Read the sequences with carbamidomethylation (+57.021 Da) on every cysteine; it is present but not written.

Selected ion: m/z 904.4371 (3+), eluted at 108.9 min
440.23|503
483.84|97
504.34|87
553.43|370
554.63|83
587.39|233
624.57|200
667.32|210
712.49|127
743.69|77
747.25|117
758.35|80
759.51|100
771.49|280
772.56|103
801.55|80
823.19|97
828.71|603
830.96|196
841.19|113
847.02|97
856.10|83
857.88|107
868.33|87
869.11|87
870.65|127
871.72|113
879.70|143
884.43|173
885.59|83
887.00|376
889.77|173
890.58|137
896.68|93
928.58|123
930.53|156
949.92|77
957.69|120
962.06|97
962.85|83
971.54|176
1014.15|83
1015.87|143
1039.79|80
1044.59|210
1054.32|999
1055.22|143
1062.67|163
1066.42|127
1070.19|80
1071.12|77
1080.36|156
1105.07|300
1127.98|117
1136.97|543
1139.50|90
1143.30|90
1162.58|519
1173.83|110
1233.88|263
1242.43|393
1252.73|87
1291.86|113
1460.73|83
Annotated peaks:
| m/z | ion |
|---|---|
| 440.23 | y(4) |
| 553.43 | y(5) |
| 624.57 | y(6) |
| 771.49 | y(7) |
| 870.65 | y(8) |
| 823.19 | y(14)²⁺ |
| 1054.32 | y(18)²⁺ |
| 1242.43 | y(21)²⁺ |
| 504.34 | b(4) |
| 1044.59 | b(17)²⁺ |
| 1080.36 | b(18)²⁺ |
| 1136.97 | b(19)²⁺ |
| 962.06 | b(16)-H2O²⁺ |
| 772.56 | y(7) 13C |
Putative peptide: DLCDTPLETLLQMCEVFALPAPR, carrying a sodium ion in place of a proton (+21.982 Da) at an undetermined site
Conf.: 40%
Other possibilities: nothing close
Observed mass: 2710.289 Da

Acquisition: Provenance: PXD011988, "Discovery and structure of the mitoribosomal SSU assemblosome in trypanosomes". The sample analysed here came from Trypanosoma brucei brucei TREU927. Proteins were cut into peptides with trypsin. Acquisition instrument: LTQ Orbitrap Elite. Fragment tolerance: 0.5 m/z.